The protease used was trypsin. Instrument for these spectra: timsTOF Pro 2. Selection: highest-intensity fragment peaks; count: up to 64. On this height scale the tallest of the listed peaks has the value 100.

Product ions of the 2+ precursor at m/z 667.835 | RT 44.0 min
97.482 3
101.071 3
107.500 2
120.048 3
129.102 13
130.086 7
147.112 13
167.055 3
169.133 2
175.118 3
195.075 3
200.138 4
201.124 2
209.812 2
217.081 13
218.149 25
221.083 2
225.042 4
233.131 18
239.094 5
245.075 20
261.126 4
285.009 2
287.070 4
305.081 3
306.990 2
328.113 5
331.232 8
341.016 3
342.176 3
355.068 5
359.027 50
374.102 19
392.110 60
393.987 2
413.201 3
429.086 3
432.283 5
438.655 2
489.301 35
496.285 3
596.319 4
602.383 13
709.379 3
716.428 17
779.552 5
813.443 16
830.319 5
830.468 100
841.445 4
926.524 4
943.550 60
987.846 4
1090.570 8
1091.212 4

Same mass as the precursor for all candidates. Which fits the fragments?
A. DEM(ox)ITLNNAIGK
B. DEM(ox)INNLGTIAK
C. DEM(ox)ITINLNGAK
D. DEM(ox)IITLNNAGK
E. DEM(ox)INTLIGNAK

B, that is, DEM(ox)INNLGTIAK.

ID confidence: 99%
Peak annotations:
ion	m/z
y1	147.112
y2	218.149
y3	331.232
y4	432.283
y5	489.301
y6	602.383
y7	716.428
y8	830.468
y9	943.550
b2	245.075
b3	392.110
y1-H2O	129.102
y1-NH3	130.086
y2-H2O	200.138
y2-NH3	201.124
y8-NH3	813.443
y9-NH3	926.524
b3-CH4SO	328.113
b3-H2O	374.102
a2	217.081
internal-M(ox)I-CO	233.131
internal-M(ox)I	261.126
internal-INN	342.176